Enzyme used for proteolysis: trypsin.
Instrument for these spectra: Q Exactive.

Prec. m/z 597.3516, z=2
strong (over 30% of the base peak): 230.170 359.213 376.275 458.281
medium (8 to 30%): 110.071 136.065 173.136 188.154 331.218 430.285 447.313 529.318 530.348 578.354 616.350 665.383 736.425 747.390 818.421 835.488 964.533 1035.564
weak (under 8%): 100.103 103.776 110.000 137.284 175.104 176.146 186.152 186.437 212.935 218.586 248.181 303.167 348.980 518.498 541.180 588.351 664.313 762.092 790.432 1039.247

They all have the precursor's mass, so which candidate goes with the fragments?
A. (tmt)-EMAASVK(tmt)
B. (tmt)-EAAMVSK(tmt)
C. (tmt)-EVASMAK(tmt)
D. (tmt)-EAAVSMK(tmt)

Choose C, (tmt)-EVASMAK(tmt). Counting the matched b and y ions gives 4 for A, 4 for B, 12 for C and 4 for D.

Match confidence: near certain
Peak identities:
* 376.275 = y1 +K(tmt)
* 447.313 = y2 +A
* 578.354 = y3 +M
* 665.383 = y4 +S
* 736.425 = y5 +A
* 835.488 = y6 +V
* 359.213 = b1 +(tmt)-E
* 458.281 = b2 +V
* 529.318 = b3 +A
* 616.350 = b4 +S
* 747.390 = b5 +M
* 818.421 = b6 +A
* 331.218 = a1
* 430.285 = a2
* 790.432 = a6
* 588.351 = prec-H2O^2+
* 230.170 = whole tag